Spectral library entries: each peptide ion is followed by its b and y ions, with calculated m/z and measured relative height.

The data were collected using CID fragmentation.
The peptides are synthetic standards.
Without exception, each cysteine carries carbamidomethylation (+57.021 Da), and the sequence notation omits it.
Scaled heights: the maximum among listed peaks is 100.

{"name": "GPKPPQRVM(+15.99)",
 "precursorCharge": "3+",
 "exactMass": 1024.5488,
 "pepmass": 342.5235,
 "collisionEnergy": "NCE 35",
 "x": [155.081, 166.053, 190.618, 211.115, 239.145, 265.122, 283.176, 303.174, 323.671, 372.197, 380.229, 381.224, 421.223, 430.759, 436.245, 477.282, 484.771, 549.281, 605.341, 646.334, 743.387],
 "i": [9.73, 11.35, 0.73, 0.43, 3.78, 16.08, 3.84, 20.29, 86.18, 7.32, 14.16, 35.06, 36.62, 28.66, 100.00, 3.49, 12.49, 10.63, 0.27, 1.81, 0.51],
 "ann": ["b2", "y1", "b4++", "y3++", "b5++", "y2", "b3", "b6++", "y5++", "y6++", "b4", "b7++", "y3", "b8++", "y7++", "b5", "y8++", "y4", "b6", "y5", "y6"]}

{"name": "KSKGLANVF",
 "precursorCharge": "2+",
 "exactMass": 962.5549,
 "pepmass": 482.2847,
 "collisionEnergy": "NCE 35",
 "x": [166.086, 201.129, 216.134, 265.155, 293.190, 344.229, 350.211, 374.721, 379.198, 399.745, 401.251, 418.237, 450.235, 514.335, 563.319, 585.372, 620.340, 699.415, 748.435, 798.483, 835.467],
 "i": [15.47, 0.08, 7.87, 16.38, 1.76, 8.39, 4.86, 0.91, 1.94, 100.00, 3.43, 0.85, 5.84, 22.61, 0.50, 33.20, 2.57, 27.56, 6.33, 32.37, 37.70],
 "ann": ["y1", "b4++", "b2", "y2", "b6++", "b3", "b7++", "y7++", "y3", "b8++", "b4", "y8++", "y4", "b5", "y5", "b6", "y6", "b7", "y7", "b8", "y8"]}

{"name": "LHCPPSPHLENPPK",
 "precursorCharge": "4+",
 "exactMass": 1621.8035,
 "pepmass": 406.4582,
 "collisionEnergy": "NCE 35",
 "x": [122.586, 126.079, 147.113, 171.113, 206.094, 228.134, 244.166, 251.150, 254.620, 309.482, 311.171, 340.182, 341.218, 346.663, 347.176, 349.198, 372.533, 395.189, 404.884, 411.181, 417.727, 428.205, 455.261, 458.227, 460.556, 463.719, 466.253, 492.907, 503.914, 508.234, 509.769, 520.261, 558.296, 584.304, 584.782, 605.286, 606.822, 641.803, 690.330, 692.318, 697.388, 755.367, 789.371, 834.447, 931.500],
 "i": [0.08, 0.21, 3.52, 13.04, 3.33, 4.57, 11.38, 34.94, 4.69, 2.34, 1.45, 2.01, 50.83, 40.19, 40.19, 23.84, 4.97, 5.09, 0.08, 37.45, 9.39, 3.27, 63.62, 10.63, 1.06, 4.08, 100.00, 7.74, 8.00, 10.86, 19.65, 2.02, 45.04, 10.30, 10.30, 0.83, 2.35, 10.00, 0.37, 0.48, 5.22, 0.19, 0.08, 0.69, 0.53],
 "ann": ["y2++", "b2++", "y1", "y3++", "b3++", "y4++", "y2", "b2", "b4++", "b8+++", "y8+++", "y9+++", "y3", "b6++", "b9+++", "y6++", "y10+++", "b7++", "y11+++", "b3", "y7++", "b11+++", "y4", "y12+++", "b12+++", "b8++", "y8++", "b13+++", "y13+++", "b4", "y9++", "b9++", "y10++", "y5", "b10++", "b5", "y11++", "b11++", "b12++", "b6", "y6", "y13++", "b7", "y7", "y8"]}

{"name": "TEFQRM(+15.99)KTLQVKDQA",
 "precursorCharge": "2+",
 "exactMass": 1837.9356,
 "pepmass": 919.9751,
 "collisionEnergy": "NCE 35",
 "x": [333.140, 378.166, 401.227, 451.751, 461.235, 506.225, 515.798, 519.755, 560.304, 576.298, 589.316, 640.327, 662.326, 667.366, 688.362, 689.861, 731.396, 753.909, 801.446, 804.930, 809.361, 811.422, 869.451, 875.451, 902.494, 937.456, 1030.589, 1038.504, 1151.588, 1177.625, 1279.646, 1333.726, 1378.715, 1506.810, 1608.853, 1621.837],
 "i": [0.42, 0.79, 0.60, 0.34, 16.02, 1.01, 0.70, 1.65, 13.16, 1.31, 0.15, 3.74, 7.12, 2.73, 10.33, 9.06, 5.02, 49.95, 10.08, 31.52, 3.23, 100.00, 0.74, 67.43, 34.25, 10.98, 3.23, 4.98, 18.87, 2.45, 18.81, 0.96, 19.03, 0.31, 0.13, 1.16],
 "ann": ["y3", "b3", "y7++", "y8++", "y4", "b4", "y9++", "b8++", "y5", "b9++", "y10++", "b10++", "b5", "y11++", "y6", "b11++", "y12++", "b12++", "y7", "y13++", "b6", "b13++", "y14++", "b14++", "y8", "b7", "y9", "b8", "b9", "y10", "b10", "y11", "b11", "b12", "y13", "b13"]}